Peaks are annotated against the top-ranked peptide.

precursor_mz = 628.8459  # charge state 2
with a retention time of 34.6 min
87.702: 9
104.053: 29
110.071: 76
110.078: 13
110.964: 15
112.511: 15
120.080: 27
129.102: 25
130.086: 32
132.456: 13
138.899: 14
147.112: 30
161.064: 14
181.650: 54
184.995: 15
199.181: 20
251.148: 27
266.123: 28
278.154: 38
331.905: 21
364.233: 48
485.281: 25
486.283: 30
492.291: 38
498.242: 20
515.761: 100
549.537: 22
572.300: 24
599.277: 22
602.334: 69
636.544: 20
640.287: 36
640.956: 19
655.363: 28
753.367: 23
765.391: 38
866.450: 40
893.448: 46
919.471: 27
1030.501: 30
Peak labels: 104.053 imm(M), 110.071 imm(H), 129.102 y1-H2O+, 130.086 y1-NH3+, 147.112 y1+, 199.181 a2+, 251.148 internal LH, 266.123 internal HQ, 278.154 y2+, 364.233 b3+, 492.291 b4+, 515.761 y8++, 572.300 y9++, 602.334 y5+, 655.363 b5+, 765.391 y6+, 866.450 b7+, 893.448 y7+, 1030.501 y8+
Proposed peptides:
#1 LLHQYPNIMK [0.99]
Mods: none; Monoisotopic mass: 1255.6747 Da; Bonds covered: 8 of 9; Residues whose order the peaks leave open: P6-N7

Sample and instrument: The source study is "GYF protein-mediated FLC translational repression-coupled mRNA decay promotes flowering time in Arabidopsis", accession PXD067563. This sample is of Arabidopsis thaliana origin. Proteins were digested with trypsin. The instrument in this experiment was Orbitrap Eclipse; ions were fragmented by HCD.